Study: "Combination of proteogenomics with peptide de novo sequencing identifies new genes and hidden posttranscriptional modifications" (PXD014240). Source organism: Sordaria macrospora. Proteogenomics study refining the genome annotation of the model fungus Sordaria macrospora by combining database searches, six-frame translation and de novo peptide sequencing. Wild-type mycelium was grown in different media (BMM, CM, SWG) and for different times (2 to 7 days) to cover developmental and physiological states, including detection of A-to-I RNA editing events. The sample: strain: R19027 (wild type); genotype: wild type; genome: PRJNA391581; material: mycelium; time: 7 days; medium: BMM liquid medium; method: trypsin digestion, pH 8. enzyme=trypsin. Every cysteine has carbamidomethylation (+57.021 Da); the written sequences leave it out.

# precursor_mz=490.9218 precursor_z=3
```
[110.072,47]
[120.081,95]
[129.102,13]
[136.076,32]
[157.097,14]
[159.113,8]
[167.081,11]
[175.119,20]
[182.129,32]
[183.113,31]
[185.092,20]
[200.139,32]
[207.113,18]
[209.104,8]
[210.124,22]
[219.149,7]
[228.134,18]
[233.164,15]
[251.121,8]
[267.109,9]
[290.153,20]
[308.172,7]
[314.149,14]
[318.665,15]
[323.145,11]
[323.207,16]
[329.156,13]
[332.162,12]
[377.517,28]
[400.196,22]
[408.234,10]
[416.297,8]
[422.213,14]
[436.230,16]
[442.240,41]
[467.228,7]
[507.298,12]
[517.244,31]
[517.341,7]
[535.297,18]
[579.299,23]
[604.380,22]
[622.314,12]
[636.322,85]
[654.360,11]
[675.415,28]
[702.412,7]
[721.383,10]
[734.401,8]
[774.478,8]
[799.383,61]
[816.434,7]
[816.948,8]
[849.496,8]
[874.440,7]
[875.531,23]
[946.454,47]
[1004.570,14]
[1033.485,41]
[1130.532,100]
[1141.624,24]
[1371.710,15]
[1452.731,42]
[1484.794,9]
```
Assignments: [(175.119, "y1 +R"), (329.156, "y3 +N(-17.03)G"), (442.240, "y4 +I"), (579.299, "y5 +H"), (290.153, "y5++"), (636.322, "y6 +G"), (318.665, "y6++"), (799.383, "y7 +Y"), (400.196, "y7++"), (946.454, "y8 +F"), (1033.485, "y9 +S"), (517.244, "y9++"), (1130.532, "y10 +P"), (377.517, "y10+++"), (622.314, "y11++ +L"), (228.134, "b2 +QV"), (210.124, "b2-H2O"), (323.207, "b3-H2O"), (654.360, "b6-H2O"), (874.440, "b8-H2O"), (200.139, "a2"), (157.097, "PS-CO internal"), (167.081, "PS-H2O internal"), (185.092, "PS internal"), (308.172, "GHI internal"), (314.149, "PSF-H2O internal"), (332.162, "PSF internal"), (110.072, "imm(H)"), (120.081, "imm(F)"), (136.076, "imm(Y)")]
Matches: {"QVLPSFYGHIN(-17.03)GR": "75%"}
Precursor neutral mass: 1469.744 Da